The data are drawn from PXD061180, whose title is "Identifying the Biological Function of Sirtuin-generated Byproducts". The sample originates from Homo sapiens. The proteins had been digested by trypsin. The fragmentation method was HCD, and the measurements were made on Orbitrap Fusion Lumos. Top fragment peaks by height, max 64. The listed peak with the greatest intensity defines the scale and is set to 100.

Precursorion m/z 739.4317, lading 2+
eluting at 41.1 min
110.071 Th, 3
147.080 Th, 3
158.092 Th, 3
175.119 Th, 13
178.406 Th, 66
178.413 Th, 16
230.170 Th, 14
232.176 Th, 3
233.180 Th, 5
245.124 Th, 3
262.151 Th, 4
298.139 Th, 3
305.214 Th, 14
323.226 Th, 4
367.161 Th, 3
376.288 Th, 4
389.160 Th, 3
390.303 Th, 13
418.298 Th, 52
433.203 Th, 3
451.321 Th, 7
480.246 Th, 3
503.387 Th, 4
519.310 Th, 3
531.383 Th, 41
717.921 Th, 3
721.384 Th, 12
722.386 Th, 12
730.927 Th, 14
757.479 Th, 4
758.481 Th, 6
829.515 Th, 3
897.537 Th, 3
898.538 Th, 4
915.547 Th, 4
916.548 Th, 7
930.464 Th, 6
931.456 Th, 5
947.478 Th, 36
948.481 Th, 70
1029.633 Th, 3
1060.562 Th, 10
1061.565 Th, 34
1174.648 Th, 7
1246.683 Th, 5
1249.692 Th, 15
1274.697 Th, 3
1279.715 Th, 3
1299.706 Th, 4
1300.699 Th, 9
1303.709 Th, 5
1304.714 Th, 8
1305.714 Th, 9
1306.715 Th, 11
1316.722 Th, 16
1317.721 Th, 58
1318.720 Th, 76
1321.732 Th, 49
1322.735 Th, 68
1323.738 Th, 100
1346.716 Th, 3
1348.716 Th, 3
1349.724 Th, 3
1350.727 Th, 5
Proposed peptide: [TMTpro]-LIPEASISTSR [99%]
Modifications: a TMTpro tag on the N-terminus | Molecular formula: C58[13C]7H113N15[15N]2O21 | Theoretical neutral mass: 1476.8472 Da | Mass error: +1.1 ppm | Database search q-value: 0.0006 | Source protein: 5-taurinomethyluridine-[tRNA] synthase subunit MTO1, mitochondrial (MTO1, Q9Y2Z2) | Precursor neutral mass: 1476.849 Da | Order not fixed by the main ion series: P3-E4, A5-S6, I7-T9
Identified fragments:
110.071 Th, 3 ?
147.080 Th, 3 ?
158.092 Th, 3 y1-NH3
175.119 Th, 13 y1
178.406 Th, 66 ?
178.413 Th, 16 ?
230.170 Th, 14 ?
232.176 Th, 3 ?
233.180 Th, 5 ?
245.124 Th, 3 y2-NH3
262.151 Th, 4 y2
298.139 Th, 3 int(PEA)
305.214 Th, 14 tag ion
323.226 Th, 4 ?
367.161 Th, 3 ?
376.288 Th, 4 ?
389.160 Th, 3 ?
390.303 Th, 13 a1
418.298 Th, 52 b1
433.203 Th, 3 y4-NH3
451.321 Th, 7 ?
480.246 Th, 3 ?
503.387 Th, 4 a2
519.310 Th, 3 ?
531.383 Th, 41 b2
717.921 Th, 3 ?
721.384 Th, 12 y7
722.386 Th, 12 ?
730.927 Th, 14 ?
757.479 Th, 4 b4
758.481 Th, 6 ?
829.515 Th, 3 ?
897.537 Th, 3 b6-H2O
898.538 Th, 4 ?
915.547 Th, 4 b6
916.548 Th, 7 ?
930.464 Th, 6 ?
931.456 Th, 5 ?
947.478 Th, 36 y9
948.481 Th, 70 ?
1029.633 Th, 3 ?
1060.562 Th, 10 y10
1061.565 Th, 34 ?
1174.648 Th, 7 ?
1246.683 Th, 5 ?
1249.692 Th, 15 ?
1274.697 Th, 3 ?
1279.715 Th, 3 ?
1299.706 Th, 4 ?
1300.699 Th, 9 ?
1303.709 Th, 5 ?
1304.714 Th, 8 ?
1305.714 Th, 9 ?
1306.715 Th, 11 ?
1316.722 Th, 16 ?
1317.721 Th, 58 ?
1318.720 Th, 76 ?
1321.732 Th, 49 ?
1322.735 Th, 68 ?
1323.738 Th, 100 ?
1346.716 Th, 3 ?
1348.716 Th, 3 ?
1349.724 Th, 3 ?
1350.727 Th, 5 ?